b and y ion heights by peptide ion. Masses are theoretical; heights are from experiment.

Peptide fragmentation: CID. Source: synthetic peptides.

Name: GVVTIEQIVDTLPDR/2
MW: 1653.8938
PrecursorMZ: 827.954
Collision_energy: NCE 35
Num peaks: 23
290.146 1 y2+
357.213 1 b4+
387.199 100 y3+
470.297 3 b5+
500.283 37 y4+
599.340 3 b6+
601.330 17 y5+
700.375 3 y12++
716.357 44 y6+
727.398 6 b7+
749.909 1 y13++
799.443 5 y14++
815.426 26 y7+
840.483 12 b8+
928.510 10 y8+
939.551 29 b9+
1054.578 13 b10+
1056.568 10 y9+
1155.626 30 b11+
1185.611 19 y10+
1268.710 41 b12+
1298.695 3 y11+
1399.743 3 y12+

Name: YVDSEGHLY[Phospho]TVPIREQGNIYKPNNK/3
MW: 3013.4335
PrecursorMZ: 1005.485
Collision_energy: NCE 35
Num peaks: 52
375.199 3 y3+
378.166 2 b3+
438.751 2 y7++
465.198 2 b4+
472.251 45 y4+
495.772 1 y8++
524.283 3 y9++
572.721 2 b9++
588.312 2 y10++
594.241 2 b5+
600.346 11 y5+
623.245 2 b10++
651.262 1 b6+
672.779 1 b11++
721.305 2 b12++
730.884 9 y12++
763.410 12 y6+
777.847 4 b13++
787.426 6 y13++
788.321 23 b7+
835.952 100 y14++
855.898 6 b14++
876.494 10 y7+
885.487 40 y15++
901.405 23 b8+
920.419 15 b15++
936.010 25 y16++
984.449 8 b16++
990.537 4 y8+
1047.558 8 y9+
1057.525 18 y17++
1069.981 16 b18++
1114.067 15 y18++
1126.523 31 b19++
1144.435 12 b9+
1175.617 5 y10+
1182.597 15 y19++
1208.054 36 b20++
1211.107 21 y20++
1245.482 8 b10+
1272.102 43 b21++
1275.629 2 y21++
1304.659 6 y11+
1319.145 15 y22++
1320.628 3 b22++
1344.551 26 b11+
1376.658 12 y23++
1377.650 11 b23++
1434.671 3 b24++
1554.688 6 b13+
1670.897 2 y14+
1871.013 1 y16+

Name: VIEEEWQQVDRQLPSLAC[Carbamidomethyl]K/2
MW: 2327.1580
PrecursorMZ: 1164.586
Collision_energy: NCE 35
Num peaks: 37
378.181 6 y3+
471.245 1 b4+
491.265 5 y4+
578.297 3 y5+
600.288 2 b5+
675.349 54 y6+
706.844 1 b11++
770.873 4 b12++
771.906 2 y13++
786.367 4 b6+
788.433 8 y7+
827.415 3 b13++
864.946 11 y14++
914.425 4 b7+
916.492 2 y8+
919.458 1 b15++
929.467 9 y15++
993.989 10 y16++
1011.518 2 b17++
1042.484 5 b8+
1058.510 8 y17++
1072.593 47 y9+
1091.533 2 b18++
1115.052 2 y18++
1141.552 7 b9+
1187.620 11 y10+
1256.579 6 b10+
1286.688 9 y11+
1412.680 7 b11+
1414.747 9 y12+
1540.739 12 b12+
1542.806 4 y13+
1653.823 100 b13+
1728.885 3 y14+
1750.876 2 b14+
1837.908 4 b15+
1950.992 9 b16+

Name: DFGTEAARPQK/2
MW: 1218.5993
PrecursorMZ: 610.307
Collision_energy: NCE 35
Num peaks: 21
263.103 7 b2+
320.124 5 b3+
335.703 1 y6++
372.224 16 y3+
400.225 3 y7++
421.172 4 b4+
450.749 10 y8++
479.259 39 y9++
528.325 15 y4+
537.254 2 b10++
550.214 3 b5+
552.793 100 y10++
599.362 21 y5+
621.251 2 b6+
670.399 31 y6+
692.289 3 b7+
799.442 27 y7+
848.390 29 b8+
900.490 6 y8+
957.511 16 y9+
1073.501 8 b10+

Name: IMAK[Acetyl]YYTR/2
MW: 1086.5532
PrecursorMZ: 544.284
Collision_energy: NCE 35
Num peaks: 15
175.119 3 y1+
245.132 20 b2+
276.167 9 y2+
316.169 4 b3+
422.222 20 y6++
439.230 13 y3+
486.274 12 b4+
487.742 20 y7++
602.293 29 y4+
649.338 6 b5+
772.399 18 y5+
812.401 8 b6+
843.436 100 y6+
913.449 5 b7+
974.476 7 y7+

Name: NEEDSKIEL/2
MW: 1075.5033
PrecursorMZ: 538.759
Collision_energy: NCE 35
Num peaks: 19
244.093 17 b2+
261.145 12 y2+
295.181 3 y5++
352.148 3 b6++
373.135 6 b3+
374.229 12 y3+
408.690 5 b7++
417.216 3 y7++
473.212 100 b8++
481.737 14 y8++
488.162 8 b4+
502.324 10 y4+
575.194 9 b5+
589.356 4 y5+
703.289 12 b6+
704.383 21 y6+
816.373 22 b7+
833.425 40 y7+
945.416 27 b8+

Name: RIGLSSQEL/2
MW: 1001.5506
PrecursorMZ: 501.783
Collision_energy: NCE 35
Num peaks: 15
261.145 13 y2+
270.192 6 b2+
327.214 3 b3+
371.714 3 b7++
389.203 5 y3+
436.235 100 b8++
440.298 29 b4+
476.235 8 y4+
527.330 16 b5+
563.267 17 y5+
614.362 9 b6+
676.351 1 y6+
733.373 5 y7+
742.421 46 b7+
871.463 42 b8+